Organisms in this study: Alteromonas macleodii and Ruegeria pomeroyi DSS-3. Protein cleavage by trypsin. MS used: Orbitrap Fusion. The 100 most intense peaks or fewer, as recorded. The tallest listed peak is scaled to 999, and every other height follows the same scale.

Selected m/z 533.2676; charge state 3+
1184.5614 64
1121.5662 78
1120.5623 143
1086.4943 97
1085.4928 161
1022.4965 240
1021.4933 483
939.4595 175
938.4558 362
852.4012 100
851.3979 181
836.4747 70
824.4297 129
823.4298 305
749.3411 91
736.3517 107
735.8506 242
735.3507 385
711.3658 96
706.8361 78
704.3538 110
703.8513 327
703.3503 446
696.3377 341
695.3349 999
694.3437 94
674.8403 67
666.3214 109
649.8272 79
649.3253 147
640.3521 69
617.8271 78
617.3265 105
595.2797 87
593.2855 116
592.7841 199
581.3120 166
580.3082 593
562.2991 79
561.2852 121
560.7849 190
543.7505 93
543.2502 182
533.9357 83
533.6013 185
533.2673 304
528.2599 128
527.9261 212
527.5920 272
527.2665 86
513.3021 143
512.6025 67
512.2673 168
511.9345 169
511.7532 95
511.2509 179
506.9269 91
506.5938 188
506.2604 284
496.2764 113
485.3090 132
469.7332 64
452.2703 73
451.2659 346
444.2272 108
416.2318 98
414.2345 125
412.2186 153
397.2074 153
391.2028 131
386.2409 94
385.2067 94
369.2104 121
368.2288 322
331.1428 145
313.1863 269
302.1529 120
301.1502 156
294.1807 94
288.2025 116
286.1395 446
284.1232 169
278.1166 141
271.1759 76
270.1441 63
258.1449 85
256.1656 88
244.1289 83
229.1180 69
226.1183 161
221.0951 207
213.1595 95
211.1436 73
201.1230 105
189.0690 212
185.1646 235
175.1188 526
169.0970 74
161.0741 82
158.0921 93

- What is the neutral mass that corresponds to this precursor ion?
  1596.781 Da, the result of (m/z minus 1.00728) times 3.

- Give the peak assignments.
  175.1188 (y(1) +R), 288.2025 (y(2) +I), 451.2659 (y(3) +Y), 580.3082 (y(4) +E), 695.3349 (y(5) +D), 823.4298 (y(6) +K), 412.2186 (y(6)^2), 938.4558 (y(7) +D), 469.7332 (y(7)^2), 1085.4928 (y(8) +M[+15.9949]), 543.2502 (y(8)^2), 1184.5614 (y(9) +V), 592.7841 (y(9)^2), 649.3253 (y(10)^2 +I), 706.8361 (y(11)^2 +D), 735.3507 (y(12)^2 +G), 301.1502 (b(3) +KGD), 414.2345 (b(4) +I), 513.3021 (b(5) +V), 158.0921 (y(1)-NH3), 271.1759 (y(2)-NH3), 562.2991 (y(4)-H2O), 1021.4933 (y(8)-CH4SO), 511.2509 (y(8)-CH4SO^2), 1120.5623 (y(9)-CH4SO), 560.7849 (y(9)-CH4SO^2), 617.3265 (y(10)-CH4SO^2), 674.8403 (y(11)-CH4SO^2), 703.3503 (y(12)-CH4SO^2), 169.0970 (b(2)-NH3), 284.1232 (b(3)-NH3), 397.2074 (b(4)-NH3), 496.2764 (b(5)-NH3), 711.3658 (b(7)-CH4SO), 386.2409 (a(4)), 485.3090 (a(5)), 511.9345 (parent-CH4SO^3), 527.2665 (parent-H2O^3), 527.5920 (parent-NH3^3), 533.2673 (parent^3), 185.1646 (internal-IV-CO), 201.1230 (internal-DI-CO), 213.1595 (internal-IV), 229.1180 (internal-DI), 244.1289 (internal-DK), 286.1395 (internal-GDI), 385.2067 (internal-GDIV), 452.2703 (y(3) M+1), 511.7532 (y(8)-CH4SO^2 M+1), 512.2673 (parent-CH4SO^3 M+1), 512.6025 (parent-CH4SO^3 M+2), 527.9261 (parent-NH3^3 M+1), 528.2599 (parent-NH3^3 M+2), 533.6013 (parent^3 M+1), 533.9357 (parent^3 M+2), 543.7505 (y(8)^2 M+1), 561.2852 (y(9)-CH4SO^2 M+1), 581.3120 (y(4) M+1), 593.2855 (y(9)^2 M+1), 617.8271 (y(10)-CH4SO^2 M+1), 649.8272 (y(10)^2 M+1), 696.3377 (y(5) M+1), 703.8513 (y(12)-CH4SO^2 M+1), 704.3538 (y(12)-CH4SO^2 M+2), 735.8506 (y(12)^2 M+1), 736.3517 (y(12)^2 M+2), 824.4297 (y(6) M+1), 939.4595 (y(7) M+1), 1022.4965 (y(8)-CH4SO M+1), 1086.4943 (y(8) M+1), 1121.5662 (y(9)-CH4SO M+1)

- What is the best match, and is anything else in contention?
  KGDIVM[+15.9949]DKDEYIR - very high, 99%

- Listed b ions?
  b3, b4 and b5.